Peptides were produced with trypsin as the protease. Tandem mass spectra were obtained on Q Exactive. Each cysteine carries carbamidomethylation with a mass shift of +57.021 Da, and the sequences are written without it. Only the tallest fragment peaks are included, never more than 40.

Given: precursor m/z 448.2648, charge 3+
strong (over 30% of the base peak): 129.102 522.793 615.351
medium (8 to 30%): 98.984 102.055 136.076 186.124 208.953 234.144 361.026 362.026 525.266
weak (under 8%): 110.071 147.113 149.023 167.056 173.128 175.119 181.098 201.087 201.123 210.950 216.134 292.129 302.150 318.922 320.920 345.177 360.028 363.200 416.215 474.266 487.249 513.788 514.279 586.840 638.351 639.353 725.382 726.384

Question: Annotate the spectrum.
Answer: 522.793 -> y9^2, 615.351 -> y11^2, 102.055 -> immonium E, 514.279 -> y9-NH3^2, 586.840 -> y10^2, 175.119 -> y1, 513.788 -> y9-H2O^2, 474.266 -> y8^2, 363.200 -> y3

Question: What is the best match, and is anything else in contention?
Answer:
  LGKPSLVRETSR (99%)
Likely co-fragmented peptide: SKAEAESLYQSK (3+, m/z 447.56): 147.113 -> y1, 216.134 -> b2, 234.144 -> y2, 416.215 -> b4, 487.249 -> b5, 525.266 -> y4, 638.351 -> y5, 725.382 -> y6